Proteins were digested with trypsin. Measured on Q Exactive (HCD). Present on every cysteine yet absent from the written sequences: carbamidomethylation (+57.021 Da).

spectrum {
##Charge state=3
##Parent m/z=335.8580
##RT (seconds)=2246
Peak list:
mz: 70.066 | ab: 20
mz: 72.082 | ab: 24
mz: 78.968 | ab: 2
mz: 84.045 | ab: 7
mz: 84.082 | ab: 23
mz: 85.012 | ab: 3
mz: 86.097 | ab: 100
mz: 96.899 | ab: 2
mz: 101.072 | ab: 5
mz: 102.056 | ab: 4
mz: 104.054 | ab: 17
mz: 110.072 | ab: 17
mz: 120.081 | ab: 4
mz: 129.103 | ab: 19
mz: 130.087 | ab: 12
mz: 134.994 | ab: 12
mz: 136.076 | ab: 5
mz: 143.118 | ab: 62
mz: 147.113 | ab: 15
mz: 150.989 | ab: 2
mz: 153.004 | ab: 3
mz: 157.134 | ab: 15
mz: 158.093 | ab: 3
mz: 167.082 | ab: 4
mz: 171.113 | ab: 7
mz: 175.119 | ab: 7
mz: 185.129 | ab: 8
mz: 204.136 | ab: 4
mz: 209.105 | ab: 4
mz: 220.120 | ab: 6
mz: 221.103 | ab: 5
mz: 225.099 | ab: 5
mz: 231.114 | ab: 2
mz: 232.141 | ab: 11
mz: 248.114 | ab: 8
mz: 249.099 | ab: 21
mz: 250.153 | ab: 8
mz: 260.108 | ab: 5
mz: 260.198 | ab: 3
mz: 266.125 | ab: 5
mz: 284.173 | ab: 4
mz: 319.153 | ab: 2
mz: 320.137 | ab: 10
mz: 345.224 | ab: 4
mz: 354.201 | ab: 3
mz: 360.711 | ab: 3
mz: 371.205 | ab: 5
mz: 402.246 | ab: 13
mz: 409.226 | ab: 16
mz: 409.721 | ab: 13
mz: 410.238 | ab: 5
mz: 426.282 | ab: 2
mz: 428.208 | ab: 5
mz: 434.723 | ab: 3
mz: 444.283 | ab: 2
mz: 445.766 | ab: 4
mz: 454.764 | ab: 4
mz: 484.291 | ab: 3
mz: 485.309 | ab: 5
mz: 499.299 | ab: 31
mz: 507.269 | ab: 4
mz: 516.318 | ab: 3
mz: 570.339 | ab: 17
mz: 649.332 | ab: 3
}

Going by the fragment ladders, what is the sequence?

For the precursor at m/z 335.8580 in charge state 3+, the neutral mass is 1004.552 Da.

y ions in order from the C-terminus, measured from water plus a proton (19.018):
y1 175.119: +156.101 = R
y2 232.141: +57.022 = G
y3 345.224: +113.083 = L/I
y4 402.246: +57.022 = G
y5 499.299: +97.053 = P
y6 570.339: +71.040 = A
Between the last y ion and the whole peptide (MH+): 435.22 = a stretch that the mass alone does not identify

Stepping through the b ions from the N-terminus, beginning from a proton (1.007):
b2 171.113: +170.106 = a gap that could be A + V, or G + L/I
b(n) 507.269: +336.156 = a stretch that the mass alone does not identify

Given the precursor mass, the b ion at 171.113 and the y ion at 570.339 break bonds that are 265.11 apart: a gap that could be H + Q

From these steps alone: <gap 170.106><gap 265.11>APGLGR. Each L may be isoleucine.

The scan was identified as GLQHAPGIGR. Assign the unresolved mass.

GL weighs 170.106, for the gap of 170.106.
QH weighs 265.117, for the gap of 265.11.
The peptide's calculated mass is 1004.552 Da.

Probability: 99%
Fragment ions: y1 at 175.119 | y2 at 232.141 | y3 at 345.224 | y4 at 402.246 | y5 at 499.299 | y5 2+ at 250.153 | y6 at 570.339 | y7 2+ at 354.201 | b2 at 171.113 | b5 at 507.269 | y1-NH3 at 158.093 | y8-NH3 2+ at 409.721 | a2 at 143.118 | int HA at 209.105 | int QH at 266.125 | Imm-P at 70.066 | Imm-Q-NH3 at 84.045 | Imm-L/I at 86.097 | Imm-Q at 101.072 | Imm-H at 110.072